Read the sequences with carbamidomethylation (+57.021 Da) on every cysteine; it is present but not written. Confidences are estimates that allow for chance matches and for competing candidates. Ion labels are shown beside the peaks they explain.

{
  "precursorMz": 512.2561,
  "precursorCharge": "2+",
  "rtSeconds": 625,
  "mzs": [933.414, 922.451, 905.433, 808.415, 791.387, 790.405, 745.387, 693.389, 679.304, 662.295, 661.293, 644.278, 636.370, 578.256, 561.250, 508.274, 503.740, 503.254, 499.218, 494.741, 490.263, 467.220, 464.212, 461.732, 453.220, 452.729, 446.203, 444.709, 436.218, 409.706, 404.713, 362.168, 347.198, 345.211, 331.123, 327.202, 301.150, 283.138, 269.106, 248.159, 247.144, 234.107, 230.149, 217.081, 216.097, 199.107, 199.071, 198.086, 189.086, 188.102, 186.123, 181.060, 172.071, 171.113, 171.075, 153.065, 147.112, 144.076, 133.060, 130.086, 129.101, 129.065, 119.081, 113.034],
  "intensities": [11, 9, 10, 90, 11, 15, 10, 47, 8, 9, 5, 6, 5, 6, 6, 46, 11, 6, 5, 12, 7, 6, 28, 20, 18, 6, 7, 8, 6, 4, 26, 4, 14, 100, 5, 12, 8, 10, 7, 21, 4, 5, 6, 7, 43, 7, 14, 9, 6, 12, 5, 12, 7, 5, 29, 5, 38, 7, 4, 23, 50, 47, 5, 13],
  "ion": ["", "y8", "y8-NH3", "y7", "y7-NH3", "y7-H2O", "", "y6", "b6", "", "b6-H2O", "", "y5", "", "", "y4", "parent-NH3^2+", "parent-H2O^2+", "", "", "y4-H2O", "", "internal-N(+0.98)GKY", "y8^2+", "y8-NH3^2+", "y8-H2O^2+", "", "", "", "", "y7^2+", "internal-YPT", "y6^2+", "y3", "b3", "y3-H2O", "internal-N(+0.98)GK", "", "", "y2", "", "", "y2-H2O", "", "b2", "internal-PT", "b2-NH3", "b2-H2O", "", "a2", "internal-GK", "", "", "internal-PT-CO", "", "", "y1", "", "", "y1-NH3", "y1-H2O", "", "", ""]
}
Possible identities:
  TNN(+0.98)GKYPTK, probability 99%
Mods: deamidation on N3
Monoisotopic mass: 1022.5033 Da
Precursor error: -5.5 ppm
Matched intensity: 74%
Bond coverage: 8 of 8
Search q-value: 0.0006
Precursor neutral mass: 1022.498 Da
Stretches of unproven order: none

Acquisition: Protease: trypsin. Spectra were recorded on Orbitrap Exploris 480 using HCD fragmentation.